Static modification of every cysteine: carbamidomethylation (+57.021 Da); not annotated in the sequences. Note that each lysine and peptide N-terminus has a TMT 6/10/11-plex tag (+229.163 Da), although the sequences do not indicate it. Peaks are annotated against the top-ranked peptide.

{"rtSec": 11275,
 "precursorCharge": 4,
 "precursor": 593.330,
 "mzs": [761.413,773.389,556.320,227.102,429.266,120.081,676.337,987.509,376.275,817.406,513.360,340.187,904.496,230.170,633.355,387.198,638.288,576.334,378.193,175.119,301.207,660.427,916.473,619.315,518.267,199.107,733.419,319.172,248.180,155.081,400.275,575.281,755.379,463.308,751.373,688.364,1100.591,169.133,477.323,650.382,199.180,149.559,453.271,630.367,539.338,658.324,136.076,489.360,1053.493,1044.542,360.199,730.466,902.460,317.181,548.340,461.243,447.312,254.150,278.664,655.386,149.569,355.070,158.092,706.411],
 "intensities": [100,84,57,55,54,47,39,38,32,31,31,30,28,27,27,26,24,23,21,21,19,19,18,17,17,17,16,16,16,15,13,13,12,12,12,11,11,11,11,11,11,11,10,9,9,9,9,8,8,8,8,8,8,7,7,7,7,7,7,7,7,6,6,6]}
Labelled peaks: 761.413 (b5); 773.389 (y8); 227.102 (internal-PE); 429.266 (b2); 120.081 (imm(F)); 676.337 (y7); 987.509 (b7); 340.187 (internal-PEI); 230.170 (cleaved tag); 633.355 (b4); 387.198 (y8++); 576.334 (b3); 378.193 (y8-H2O++); 175.119 (y1); 301.207 (b1); 619.315 (y6); 518.267 (y5); 199.107 (internal-PE-CO); 733.419 (a5); 155.081 (internal-PG); 755.379 (y8-H2O); 1100.591 (b8); 453.271 (internal-PEIL); 658.324 (y7-H2O); 1044.542 (y11); 548.340 (a3); 461.243 (y4); 158.092 (y1-NH3)
Likeliest peptide: AQFGQPEILLGTIPGTGGTQR
Probability: 98%
Matched intensity: 60%
Bonds covered: 14 of 20
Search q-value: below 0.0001
Residues whose order the peaks leave open: P6-E7, G11-I13, G18-Q20

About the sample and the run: The biological material was derived from Sus scrofa domesticus. Sample details: strain: Large White; material: myocardial tissue. Proteins were cut into peptides with trypsin. The mass spectrometer used was Orbitrap Fusion, with HCD as the fragmentation method.